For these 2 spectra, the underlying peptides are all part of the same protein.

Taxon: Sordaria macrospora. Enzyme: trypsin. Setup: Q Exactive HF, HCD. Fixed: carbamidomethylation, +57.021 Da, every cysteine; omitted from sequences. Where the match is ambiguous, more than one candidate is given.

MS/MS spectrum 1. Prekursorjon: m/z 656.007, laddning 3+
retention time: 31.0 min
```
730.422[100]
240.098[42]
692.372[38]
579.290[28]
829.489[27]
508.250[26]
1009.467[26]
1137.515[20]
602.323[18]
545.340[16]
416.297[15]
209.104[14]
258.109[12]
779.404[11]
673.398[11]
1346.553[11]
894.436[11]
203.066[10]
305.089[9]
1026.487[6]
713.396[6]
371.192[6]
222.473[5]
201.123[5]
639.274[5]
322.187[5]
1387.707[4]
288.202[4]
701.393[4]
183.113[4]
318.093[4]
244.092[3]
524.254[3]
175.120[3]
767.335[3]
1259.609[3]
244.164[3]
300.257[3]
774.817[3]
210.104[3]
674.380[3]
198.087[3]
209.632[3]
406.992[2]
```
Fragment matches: y3+ +LRK = 416.297, y4+ +E = 545.340, y5+ +Q = 673.398, y6+ +G = 730.422, y7+ +V = 829.489, y12+ = 1387.707, b2+ +[+42.0106]-SQ = 258.109, b3+ +I = 371.192, b4+ +H = 508.250, b5+ +A = 579.290, b6+ +L = 692.372, b7+ +S = 779.404, b8+ +D = 894.436, b9+ +D = 1009.467, b10+ +Q = 1137.515, y6-NH3+ = 713.396, b2-H2O+ = 240.098, b14-NH3++ = 767.335, int. LS-H2O = 183.113, int. LS = 201.123, int. SD = 203.066, int. HA = 209.104, int. DQ = 244.092, int. SDD = 318.093, int. IHA = 322.187
Peptide call: [+42.0106]-SQIHALSDDQVGQELRK (99%)

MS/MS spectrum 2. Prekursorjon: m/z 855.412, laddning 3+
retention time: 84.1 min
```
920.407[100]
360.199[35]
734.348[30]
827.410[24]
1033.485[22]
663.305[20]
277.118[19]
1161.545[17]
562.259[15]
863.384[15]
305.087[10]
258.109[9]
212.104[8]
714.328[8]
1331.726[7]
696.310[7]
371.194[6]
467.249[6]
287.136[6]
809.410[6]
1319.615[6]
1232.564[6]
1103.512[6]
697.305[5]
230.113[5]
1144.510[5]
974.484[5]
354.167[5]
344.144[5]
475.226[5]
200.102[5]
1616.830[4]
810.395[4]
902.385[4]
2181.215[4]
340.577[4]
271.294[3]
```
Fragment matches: y3+ +QGR = 360.199, y4+ +D = 475.226, y5+ +S = 562.259, y6+ +T = 663.305, y7+ +A = 734.348, y8+ +E = 863.384, y9+ +G = 920.407, y10+ +L = 1033.485, y11+ +Q = 1161.545, y12+ +A = 1232.564, y13+ +S = 1319.615, b2+ +QE = 258.109, b3+ +L = 371.194, b6+ +LDD = 714.328, b7+ +I = 827.410, b8+ +F = 974.484, b9+ +E = 1103.512, y9-H2O+ = 902.385, y11-NH3+ = 1144.510, b3-NH3+ = 354.167, b4-NH3+ = 467.249, b6-H2O+ = 696.310, b6-NH3+ = 697.305, b7-H2O+ = 809.410, b7-NH3+ = 810.395, a2+ = 230.113, int. AQ = 200.102, int. FE = 277.118, int. SAQ = 287.136, int. LDD = 344.144
Peptide call: QELLDDIFEAASAQLGEATSDQGR (99%)

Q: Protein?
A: Vacuolar ATP synthase subunit E (SMACR_05215, A0A8S8ZQT9).

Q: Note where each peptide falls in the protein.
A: SQIHALSDDQVGQELRK (2-18), QELLDDIFEAASAQLGEATSDQGR (92-115).

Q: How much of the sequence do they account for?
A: That is 41 of 230 residues, so 18%.